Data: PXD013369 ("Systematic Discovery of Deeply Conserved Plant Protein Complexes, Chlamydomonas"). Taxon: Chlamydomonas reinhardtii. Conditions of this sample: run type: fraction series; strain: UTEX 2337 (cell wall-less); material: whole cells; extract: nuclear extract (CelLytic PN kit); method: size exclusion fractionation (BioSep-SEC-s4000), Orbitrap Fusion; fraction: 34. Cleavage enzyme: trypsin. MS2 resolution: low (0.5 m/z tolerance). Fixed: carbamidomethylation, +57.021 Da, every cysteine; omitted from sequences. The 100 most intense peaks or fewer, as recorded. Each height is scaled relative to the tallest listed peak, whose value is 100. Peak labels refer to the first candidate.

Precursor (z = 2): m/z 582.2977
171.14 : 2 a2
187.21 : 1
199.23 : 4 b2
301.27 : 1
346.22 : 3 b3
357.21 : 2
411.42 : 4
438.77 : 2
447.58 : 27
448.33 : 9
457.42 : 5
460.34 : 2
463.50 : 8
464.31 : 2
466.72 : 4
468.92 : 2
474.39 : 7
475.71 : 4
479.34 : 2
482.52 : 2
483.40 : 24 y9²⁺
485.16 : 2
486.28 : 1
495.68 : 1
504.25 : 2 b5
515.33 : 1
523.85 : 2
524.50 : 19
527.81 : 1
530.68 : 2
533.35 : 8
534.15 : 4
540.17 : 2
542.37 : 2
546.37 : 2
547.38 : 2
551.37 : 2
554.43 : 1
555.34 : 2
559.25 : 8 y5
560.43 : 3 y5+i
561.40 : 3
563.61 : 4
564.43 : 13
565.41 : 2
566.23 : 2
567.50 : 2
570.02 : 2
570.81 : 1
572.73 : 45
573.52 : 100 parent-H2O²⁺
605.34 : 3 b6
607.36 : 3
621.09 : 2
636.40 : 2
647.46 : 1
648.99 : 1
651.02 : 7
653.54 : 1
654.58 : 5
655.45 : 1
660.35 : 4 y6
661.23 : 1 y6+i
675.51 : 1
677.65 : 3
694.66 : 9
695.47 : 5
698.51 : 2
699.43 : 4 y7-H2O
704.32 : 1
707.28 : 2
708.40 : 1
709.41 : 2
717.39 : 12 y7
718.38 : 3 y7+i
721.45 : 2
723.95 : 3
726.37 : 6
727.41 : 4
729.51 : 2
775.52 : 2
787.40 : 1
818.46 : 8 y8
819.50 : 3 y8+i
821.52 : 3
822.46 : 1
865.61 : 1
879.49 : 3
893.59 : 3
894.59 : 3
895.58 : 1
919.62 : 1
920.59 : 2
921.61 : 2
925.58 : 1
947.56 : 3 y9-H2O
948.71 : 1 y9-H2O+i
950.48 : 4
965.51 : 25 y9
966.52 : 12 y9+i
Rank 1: VVFTGTPDEAK [secure, 98%]
Mods: none
Mass error: -5.3 ppm
Bonds covered: 5 of 10
Source protein: ABC transporter domain-containing protein (CHLRE_03g164150v5, A0A2K3DWM5)
Residues: 313-323